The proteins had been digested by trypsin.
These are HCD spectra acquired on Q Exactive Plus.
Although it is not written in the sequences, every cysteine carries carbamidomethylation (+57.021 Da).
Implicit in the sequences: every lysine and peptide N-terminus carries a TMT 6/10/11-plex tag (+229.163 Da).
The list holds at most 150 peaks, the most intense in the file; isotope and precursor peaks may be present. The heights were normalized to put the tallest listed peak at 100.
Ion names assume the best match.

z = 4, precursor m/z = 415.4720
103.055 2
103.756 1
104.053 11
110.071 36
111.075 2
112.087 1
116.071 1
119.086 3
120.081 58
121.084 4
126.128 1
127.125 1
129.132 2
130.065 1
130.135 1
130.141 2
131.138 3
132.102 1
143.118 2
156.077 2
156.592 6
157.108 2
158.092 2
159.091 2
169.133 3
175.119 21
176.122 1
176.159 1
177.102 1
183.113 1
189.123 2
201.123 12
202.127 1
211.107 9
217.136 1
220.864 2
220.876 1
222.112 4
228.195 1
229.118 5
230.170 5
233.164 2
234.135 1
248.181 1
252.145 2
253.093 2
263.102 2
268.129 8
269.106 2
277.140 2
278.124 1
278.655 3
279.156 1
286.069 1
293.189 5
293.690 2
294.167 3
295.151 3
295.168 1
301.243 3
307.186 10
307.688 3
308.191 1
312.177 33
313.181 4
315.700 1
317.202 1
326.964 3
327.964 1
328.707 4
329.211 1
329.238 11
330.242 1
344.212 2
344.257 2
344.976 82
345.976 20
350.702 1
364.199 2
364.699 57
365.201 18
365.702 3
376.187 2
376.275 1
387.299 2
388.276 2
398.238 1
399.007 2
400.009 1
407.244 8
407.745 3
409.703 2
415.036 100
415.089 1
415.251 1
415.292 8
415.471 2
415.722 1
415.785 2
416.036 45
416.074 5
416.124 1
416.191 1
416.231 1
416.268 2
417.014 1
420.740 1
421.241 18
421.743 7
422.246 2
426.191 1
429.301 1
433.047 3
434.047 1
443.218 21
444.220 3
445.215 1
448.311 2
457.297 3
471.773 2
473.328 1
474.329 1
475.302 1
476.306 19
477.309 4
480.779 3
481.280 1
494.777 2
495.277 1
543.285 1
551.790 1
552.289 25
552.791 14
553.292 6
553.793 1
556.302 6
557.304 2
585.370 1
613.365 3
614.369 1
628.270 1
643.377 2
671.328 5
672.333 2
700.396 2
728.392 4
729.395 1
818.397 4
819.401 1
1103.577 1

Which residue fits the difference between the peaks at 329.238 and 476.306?
Peak-to-peak difference 147.068; matches phenylalanine (F), residue mass 147.068.

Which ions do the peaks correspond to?
175.119	y1
312.177	y2
156.592	y2(2+)
443.218	y3
222.112	y3(2+)
556.302	y4
278.655	y4(2+)
671.328	y5
818.397	y6
409.703	y6(2+)
329.238	b1
476.306	b2
613.365	b3
307.186	b3(2+)
728.392	b4
364.699	b4(2+)
421.241	b5(2+)
494.777	b6(2+)
1103.577	b7
552.289	b7(2+)
157.108	y1-18
158.092	y1-17
294.167	y2-18
295.151	y2-17
426.191	y3-17
543.285	b7-18(2+)
301.243	a1
448.311	a2
585.370	a3
700.396	a4
415.471	precursor(4+)
201.123	internal DL-28
229.118	internal DL
253.093	internal HD
263.102	internal FD
269.106	internal MH
376.187	internal DLF
104.053	immonium M
110.071	immonium H
112.087	immonium R-17
120.081	immonium F
230.170	whole tag
126.128	reporter ion
127.125	reporter ion
129.132	reporter ion
130.135	reporter ion
130.141	reporter ion
131.138	reporter ion
111.075	immonium H M+1
121.084	immonium F M+1
176.122	y1 M+1
202.127	internal DL-28 M+1
279.156	y4(2+) M+1
295.168	y2-18 M+1
307.688	b3(2+) M+1
308.191	b3(2+) M+2
313.181	y2 M+1
330.242	b1 M+1
365.201	b4(2+) M+1
365.702	b4(2+) M+2
415.722	precursor(4+) M+1
421.743	b5(2+) M+1
422.246	b5(2+) M+2
444.220	y3 M+1
477.309	b2 M+1
495.277	b6(2+) M+1
552.791	b7(2+) M+1
553.292	b7(2+) M+2
553.793	b7(2+) M+3
557.304	y4 M+1
614.369	b3 M+1
672.333	y5 M+1
729.395	b4 M+1
819.401	y6 M+1

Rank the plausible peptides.
VFHDLFDLMHR (almost certain)

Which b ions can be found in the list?
b1, b2, b3, b4, b5, b6 and b7.

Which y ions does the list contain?
y1, y2, y3, y4, y5 and y6.